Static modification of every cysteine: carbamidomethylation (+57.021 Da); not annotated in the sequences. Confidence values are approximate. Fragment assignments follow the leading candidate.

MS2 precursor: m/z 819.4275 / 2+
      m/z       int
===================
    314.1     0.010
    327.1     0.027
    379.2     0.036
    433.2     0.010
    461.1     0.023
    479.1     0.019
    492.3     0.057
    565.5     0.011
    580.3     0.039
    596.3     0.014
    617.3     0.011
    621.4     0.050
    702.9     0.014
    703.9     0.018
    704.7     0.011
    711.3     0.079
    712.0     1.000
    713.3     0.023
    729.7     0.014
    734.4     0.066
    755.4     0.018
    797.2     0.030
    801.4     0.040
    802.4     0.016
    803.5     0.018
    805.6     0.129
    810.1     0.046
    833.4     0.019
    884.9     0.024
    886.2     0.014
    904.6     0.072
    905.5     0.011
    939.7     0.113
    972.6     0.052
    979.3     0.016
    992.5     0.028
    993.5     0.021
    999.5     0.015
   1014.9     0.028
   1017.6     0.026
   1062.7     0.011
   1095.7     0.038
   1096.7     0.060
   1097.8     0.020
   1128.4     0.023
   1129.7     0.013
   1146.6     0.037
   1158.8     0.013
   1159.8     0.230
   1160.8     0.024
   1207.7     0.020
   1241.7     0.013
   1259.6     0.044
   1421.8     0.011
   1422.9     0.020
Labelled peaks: y3 (379.2); y4 (492.3); y5 (621.4); y7 (805.6); y11 (1159.8); b10 (1017.6); b11 (1146.6); b12 (1259.6); b4-H2O (461.1); b11-H2O (1128.4); y11 isotope (1160.8)
Proposed sequence: FDSEPSAVALELPTR[+6.0201]
Confidence: confident, 99%
Elemental formula: C66[13C]6H114N18O25; Theoretical neutral mass: 1636.8404 Da; Matched intensity: 24%; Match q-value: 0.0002; Observed mass: 1636.840 Da

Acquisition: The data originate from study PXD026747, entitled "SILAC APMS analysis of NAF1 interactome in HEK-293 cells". The sample was sourced from Homo sapiens. Affinity purification of GFP-tagged H/ACA RNP proteins (NAF1, NHP2, GAR1) from inducible HEK293 cells with SILAC labelling against control cells without the tagged protein. The aim is to map the interactome and the assembly intermediates of box H/ACA RNPs. Sample details: strain: Flp-In T-REx 293; material: cells; time: 3 h induction. Proteolytic enzyme: trypsin. MS/MS acquired on LTQ Orbitrap Elite. MS2 resolution: low (0.5 m/z tolerance).